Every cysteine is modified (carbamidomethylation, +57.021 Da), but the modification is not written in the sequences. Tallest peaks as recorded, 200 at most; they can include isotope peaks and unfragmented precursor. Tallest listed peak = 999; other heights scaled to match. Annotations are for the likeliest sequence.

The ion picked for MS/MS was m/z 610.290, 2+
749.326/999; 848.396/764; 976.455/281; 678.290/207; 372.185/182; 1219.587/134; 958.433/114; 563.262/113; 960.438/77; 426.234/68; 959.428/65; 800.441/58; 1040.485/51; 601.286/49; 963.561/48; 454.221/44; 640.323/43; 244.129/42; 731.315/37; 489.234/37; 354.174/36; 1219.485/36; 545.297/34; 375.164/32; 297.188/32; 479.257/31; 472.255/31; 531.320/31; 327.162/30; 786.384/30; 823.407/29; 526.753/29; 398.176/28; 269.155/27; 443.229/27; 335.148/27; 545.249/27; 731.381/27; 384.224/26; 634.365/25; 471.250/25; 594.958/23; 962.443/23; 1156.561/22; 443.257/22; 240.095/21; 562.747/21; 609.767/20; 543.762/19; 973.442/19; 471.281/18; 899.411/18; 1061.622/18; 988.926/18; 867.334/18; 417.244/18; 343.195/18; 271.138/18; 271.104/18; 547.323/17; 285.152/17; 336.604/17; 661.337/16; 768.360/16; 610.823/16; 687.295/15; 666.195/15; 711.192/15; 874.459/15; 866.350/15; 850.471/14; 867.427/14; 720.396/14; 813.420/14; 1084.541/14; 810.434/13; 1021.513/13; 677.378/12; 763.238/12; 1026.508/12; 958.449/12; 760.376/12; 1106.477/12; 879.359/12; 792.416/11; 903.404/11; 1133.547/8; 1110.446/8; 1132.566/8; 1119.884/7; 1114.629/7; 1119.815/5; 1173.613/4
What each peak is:
y2 +CR: 335.148
y4 +EV: 563.262
y5 +D: 678.290
y6 +A: 749.326
y6++: 375.164
y7 +V: 848.396
y8 +Q: 976.455
b3 +SGV: 244.129
b4 +Q: 372.185
b5 +V: 471.250
y4-H2O: 545.249
y6-H2O: 731.315
y8-H2O: 958.449
b4-H2O: 354.174
b5-NH3: 454.221
b8-H2O: 768.360
b9-H2O: 867.427
precursor-H2O++: 601.286
int(GVQV): 384.224
Top candidate: SGVQVADEVCR [99%]
Mods: only the fixed ones; Calculated monoisotopic mass: 1218.5663 Da; Share of listed intensity explained: 61%; Bond coverage: 6 of 10

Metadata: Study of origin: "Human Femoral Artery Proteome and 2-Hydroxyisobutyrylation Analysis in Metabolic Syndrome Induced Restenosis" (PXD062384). Sample: Homo sapiens. The protease here was trypsin. Measurements were performed with timsTOF Pro as the instrument. Multiply charged fragments may be listed at their singly charged m/z, since the data were charge-deconvoluted.